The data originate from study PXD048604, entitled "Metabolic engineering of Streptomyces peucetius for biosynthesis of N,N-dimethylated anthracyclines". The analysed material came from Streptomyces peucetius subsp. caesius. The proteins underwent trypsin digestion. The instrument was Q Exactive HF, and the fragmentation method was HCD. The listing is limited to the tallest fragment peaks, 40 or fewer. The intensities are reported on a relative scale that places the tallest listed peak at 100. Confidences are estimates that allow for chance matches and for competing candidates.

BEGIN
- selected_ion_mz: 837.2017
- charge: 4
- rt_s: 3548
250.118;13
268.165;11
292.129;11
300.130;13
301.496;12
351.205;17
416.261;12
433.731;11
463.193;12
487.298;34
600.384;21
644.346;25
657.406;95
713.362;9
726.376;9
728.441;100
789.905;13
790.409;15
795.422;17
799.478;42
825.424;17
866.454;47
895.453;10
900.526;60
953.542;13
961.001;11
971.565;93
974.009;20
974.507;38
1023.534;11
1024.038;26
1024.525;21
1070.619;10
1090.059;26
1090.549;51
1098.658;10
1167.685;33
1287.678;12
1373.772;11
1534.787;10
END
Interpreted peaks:
* 416.26 = y3
* 487.30 = y4
* 600.38 = y5
* 657.41 = y6
* 728.44 = y7
* 799.48 = y8
* 900.53 = y9
* 971.57 = y10
* 1070.62 = y11
* 1167.69 = y12
* 795.42 = b7
* 866.45 = b8
* 433.73 = b8++
* 1287.68 = b13
* 644.35 = b13++
* 789.91 = b15++
* 825.42 = b16++
* 961.00 = b19++
* 1090.06 = b22++
* 953.54 = y10-H2O
* 895.45 = b18-H2O++
* 1024.04 = b21-H2O++
* 1024.53 = b21-NH3++
* 268.17 = internal PVA
* 292.13 = internal YQ
* 790.41 = b15++ iso1
Sequences that fit:
- KDVMAHLAPAGPVYQAGTLSGNPVATAAGLAQLR (90%)
PTMs: none
Molecular formula: C147H241N43O44S
Calculated monoisotopic mass: 3344.7663 Da
Backbone bonds with an ion: 16 of 33
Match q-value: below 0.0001
From protein: Glutamate-1-semialdehyde 2,1-aminomutase (hemL, A0ABY6IBV6)
Residues: 289-322
Organism: Streptomyces peucetius
Observed mass: 3344.778 Da
Order taken from the database: K1-L7, P9-V13, Y14-Q15, G17-L19, S20-N22, Q32-R34